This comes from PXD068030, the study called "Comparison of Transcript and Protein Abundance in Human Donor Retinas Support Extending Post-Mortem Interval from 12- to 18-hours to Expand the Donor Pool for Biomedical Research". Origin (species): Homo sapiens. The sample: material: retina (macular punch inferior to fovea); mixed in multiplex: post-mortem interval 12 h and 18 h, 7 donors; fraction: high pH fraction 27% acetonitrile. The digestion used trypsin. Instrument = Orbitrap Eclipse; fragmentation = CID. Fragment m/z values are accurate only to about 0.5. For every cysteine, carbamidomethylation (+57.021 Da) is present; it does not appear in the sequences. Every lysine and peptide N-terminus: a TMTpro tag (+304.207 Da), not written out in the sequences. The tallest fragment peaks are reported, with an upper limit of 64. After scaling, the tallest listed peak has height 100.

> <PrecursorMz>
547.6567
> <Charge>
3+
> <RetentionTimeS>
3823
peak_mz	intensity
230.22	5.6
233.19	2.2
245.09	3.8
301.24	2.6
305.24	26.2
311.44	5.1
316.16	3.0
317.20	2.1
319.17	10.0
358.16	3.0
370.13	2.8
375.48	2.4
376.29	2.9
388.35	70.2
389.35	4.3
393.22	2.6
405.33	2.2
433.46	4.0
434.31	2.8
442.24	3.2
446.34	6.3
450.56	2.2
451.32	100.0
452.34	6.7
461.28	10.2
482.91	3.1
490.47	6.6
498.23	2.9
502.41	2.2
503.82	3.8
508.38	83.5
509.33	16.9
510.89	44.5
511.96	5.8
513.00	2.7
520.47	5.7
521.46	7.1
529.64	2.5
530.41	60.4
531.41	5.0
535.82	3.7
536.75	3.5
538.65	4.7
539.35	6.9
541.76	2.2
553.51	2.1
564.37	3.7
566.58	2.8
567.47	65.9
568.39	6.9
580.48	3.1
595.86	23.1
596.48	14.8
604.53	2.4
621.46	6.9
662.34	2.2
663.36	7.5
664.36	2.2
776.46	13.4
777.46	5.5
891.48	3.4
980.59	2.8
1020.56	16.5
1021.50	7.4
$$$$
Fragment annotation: 451.32: y1, 508.38: y2, 567.47: b7++, 530.41: y7-H2O++, 510.89: b6++, 595.86: b8++, 509.33: y2 13C, 1020.56: b6, 776.46: b4, 663.36: b3, 1021.50: b6 13C, 539.35: y7++, 621.46: y3, 452.34: y1 13C, 777.46: b4 13C, 564.37: b2, 891.48: b5, 664.36: b3 13C
Best hit: VCVIDEIGK - firm, 99%
Formula: C60[13C]14H127N13[15N]4O21S
Calculated monoisotopic mass: 1639.9464 Da
Precursor error: +1.1 ppm
Intensity explained: 63%
Source protein: Cancer-related nucleoside-triphosphatase (NTPCR, Q9BSD7)
Taxon: Homo sapiens